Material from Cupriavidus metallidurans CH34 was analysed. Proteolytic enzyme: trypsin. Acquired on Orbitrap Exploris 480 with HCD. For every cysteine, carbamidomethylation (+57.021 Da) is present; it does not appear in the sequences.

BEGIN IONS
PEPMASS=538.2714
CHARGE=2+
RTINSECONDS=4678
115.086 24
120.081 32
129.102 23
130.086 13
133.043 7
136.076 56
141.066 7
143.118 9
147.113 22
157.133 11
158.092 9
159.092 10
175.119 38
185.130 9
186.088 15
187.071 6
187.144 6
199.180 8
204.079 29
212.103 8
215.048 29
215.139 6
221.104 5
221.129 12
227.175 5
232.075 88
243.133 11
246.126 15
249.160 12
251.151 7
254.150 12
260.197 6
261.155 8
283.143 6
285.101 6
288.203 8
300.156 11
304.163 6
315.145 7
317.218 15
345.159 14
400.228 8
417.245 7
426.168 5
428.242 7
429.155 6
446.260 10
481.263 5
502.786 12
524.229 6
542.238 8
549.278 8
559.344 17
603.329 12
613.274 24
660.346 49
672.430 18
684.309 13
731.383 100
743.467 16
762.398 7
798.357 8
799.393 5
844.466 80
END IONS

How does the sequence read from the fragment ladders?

Charge 2+ and m/z 538.2714 put the neutral mass of the precursor at 1074.528 Da.

The y series goes from the C-terminus, and its starting value is water plus a proton (19.018):
y1 175.119: +156.101 = R
y2 304.163: +129.044 = E
y3 417.245: +113.082 = L/I
y4 603.329: +186.084 = W
y5 660.346: +57.017 = G
y6 731.383: +71.037 = A
y7 844.466: +113.083 = L/I
Interval from the last y ion to the full peptide (MH+): 231.07 = a gap that fits A + C(+57.02) (order open)

b ions: N-terminus first, starting mass one proton (1.007):
b2 232.075: +231.068 = a gap that fits A + C(+57.02) (order open)
b3 345.159: +113.084 = L/I

Result: (231.068 Da)LAGWLER, incomplete where a mass is shown. Any L could be I.

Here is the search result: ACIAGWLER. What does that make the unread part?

231.068 Da is AC[+57.0215], whose residues add up to 231.068.
The whole peptide comes to 1074.528 Da, against 1074.528 measured.

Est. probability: 99%
Annotated peaks: 133.04 imm. C(cam), 157.13 int(IA-CO), 158.09 y(1)-NH3+, 159.09 imm. W, 175.12 y(1)+, 185.13 int(IA), 204.08 a(2)+, 215.14 int(LE-CO), 232.08 b(2)+, 243.13 int(LE), 304.16 y(2)+, 315.15 int(AGW), 345.16 b(3)+, 417.25 y(3)+, 603.33 y(4)+, 660.35 y(5)+, 731.38 y(6)+, 844.47 y(7)+
Probably co-isolated: M[+15.9949]HGSLAANAALLEGIK (3+, m/z 537.96): 147.11 y(1)+, 260.20 y(2)+, 285.10 b(2)+, 317.22 y(3)+, 429.16 b(4)+, 446.26 y(4)+, 542.24 b(5)+, 559.34 y(5)+, 613.27 b(6)+, 672.43 y(6)+, 684.31 b(7)+, 743.47 y(7)+, 798.36 b(8)+